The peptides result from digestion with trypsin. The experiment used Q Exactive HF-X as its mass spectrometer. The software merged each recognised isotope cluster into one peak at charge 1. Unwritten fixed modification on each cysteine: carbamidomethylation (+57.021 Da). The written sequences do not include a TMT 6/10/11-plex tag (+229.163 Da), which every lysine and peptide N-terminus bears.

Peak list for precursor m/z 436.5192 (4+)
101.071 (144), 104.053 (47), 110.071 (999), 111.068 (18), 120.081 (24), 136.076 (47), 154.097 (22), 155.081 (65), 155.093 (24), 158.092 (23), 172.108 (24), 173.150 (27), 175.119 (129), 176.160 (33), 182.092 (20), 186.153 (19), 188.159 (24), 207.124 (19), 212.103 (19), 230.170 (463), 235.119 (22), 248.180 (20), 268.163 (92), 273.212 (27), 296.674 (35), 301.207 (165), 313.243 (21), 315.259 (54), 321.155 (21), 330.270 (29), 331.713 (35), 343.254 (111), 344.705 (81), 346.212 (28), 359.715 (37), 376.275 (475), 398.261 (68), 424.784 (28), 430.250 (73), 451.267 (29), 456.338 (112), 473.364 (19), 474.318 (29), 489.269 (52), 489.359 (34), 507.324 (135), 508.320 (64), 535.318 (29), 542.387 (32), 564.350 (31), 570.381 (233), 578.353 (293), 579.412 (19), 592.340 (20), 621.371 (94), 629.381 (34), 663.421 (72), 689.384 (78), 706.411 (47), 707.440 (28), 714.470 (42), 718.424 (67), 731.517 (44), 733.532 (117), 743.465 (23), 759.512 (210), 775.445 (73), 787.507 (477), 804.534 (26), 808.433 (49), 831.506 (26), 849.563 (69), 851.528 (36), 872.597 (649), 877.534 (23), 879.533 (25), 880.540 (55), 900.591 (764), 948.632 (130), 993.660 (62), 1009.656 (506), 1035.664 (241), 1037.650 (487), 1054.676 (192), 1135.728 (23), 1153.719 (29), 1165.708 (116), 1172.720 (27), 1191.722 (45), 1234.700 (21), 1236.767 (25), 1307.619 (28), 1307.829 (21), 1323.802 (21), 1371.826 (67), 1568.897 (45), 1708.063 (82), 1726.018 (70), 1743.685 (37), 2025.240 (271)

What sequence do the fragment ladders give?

Given a precursor m/z of 436.5192 and a charge of 4+, the neutral mass equals 1742.048 Da.

Here is the y series, read from the C-terminus and starting from water plus a proton (19.018):
y1 376.275: +357.257 = K(+229.16)
y3 578.353: +202.078 = tentatively A + M, or D + S, or T + T, order unknown
y4 706.411: +128.058 = Q
Interval from the last y ion to the full peptide (MH+): 1036.64 = a gap, left open

b ladder (N-terminus first), start = proton (1.007):
b1 301.207: +300.200 = A with the terminal +229.16
b2 430.250: +129.043 = E
b3 787.507: +357.257 = K(+229.16)
b4 900.591: +113.084 = L/I
b5 1037.650: +137.059 = H
b6 1165.708: +128.058 = Q
From the final b ion to the full peptide (MH+, water subtracted): 559.34 = a gap, left open

These singly charged ions give only part of the sequence: AEKLHQ[gap 202.078]K. Mass does not tell L from I, so L stands for either.

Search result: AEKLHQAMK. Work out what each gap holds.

Gap 202.078 -> AM (202.078)
Peptide mass: 1742.048 Da (calculated).

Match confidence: confident
Identified fragments: 110.07 = imm H, 900.59 = b4, 872.60 = a4, 1009.66 = a5, 1037.65 = b5, 787.51 = b3, 376.28 = y1, 230.17 = cleaved tag, 578.35 = y3, 759.51 = a3, 301.21 = b1, 101.07 = imm Q, 1165.71 = b6, 689.38 = y4-NH3, 430.25 = b2, 706.41 = y4, 104.05 = imm M, 273.21 = a1